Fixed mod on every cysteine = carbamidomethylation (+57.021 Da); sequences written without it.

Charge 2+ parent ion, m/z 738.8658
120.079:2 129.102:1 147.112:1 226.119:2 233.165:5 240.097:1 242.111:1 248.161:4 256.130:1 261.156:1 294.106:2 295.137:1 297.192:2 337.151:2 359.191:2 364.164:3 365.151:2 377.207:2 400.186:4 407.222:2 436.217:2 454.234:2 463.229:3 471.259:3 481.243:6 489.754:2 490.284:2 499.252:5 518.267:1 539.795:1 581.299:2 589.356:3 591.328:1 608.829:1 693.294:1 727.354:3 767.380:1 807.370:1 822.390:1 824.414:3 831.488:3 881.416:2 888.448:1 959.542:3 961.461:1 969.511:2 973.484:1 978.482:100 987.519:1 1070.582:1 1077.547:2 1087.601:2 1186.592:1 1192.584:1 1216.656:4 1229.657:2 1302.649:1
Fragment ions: y7 (727.354); y8 (824.414); y9 (881.416); y10 (978.482); y10(2+) (489.754); y11 (1077.547); y14 (1302.649); b5 (400.186); b6 (499.252); y8-NH3 (807.370); y10-NH3 (961.461); b6-H2O (481.243); a6 (471.259); internal GPA (226.119); internal SGP (242.111)
Call: SSGPAVPGPPGPM[Oxidation]GPR
Match confidence: 0.90
Not ruled out: none
Modified residues: oxidation on M13 | Mass error: -1.4 ppm | Cleavages seen: 6 of 15 | Measured neutral mass: 1475.717 Da | Order not shown by the fragments: G3-A5, P10-R16

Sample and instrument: The biological source of the sample is Cyprinus carpio. Mucus solubilized in urea/thiourea/CHAPS lysis buffer, sonicated; 1D SDS-PAGE, silver staining, in-gel trypsin digestion; nano-LC on a 25 cm PepMap C18 column, TripleTOF 5600+ with IDA library runs and SWATH quantification. Recorded for this sample: material: skin mucus; treatment: non-exposed control; group: non-exposed control. Proteins were cut into peptides with trypsin. MS/MS acquired on TripleTOF 5600.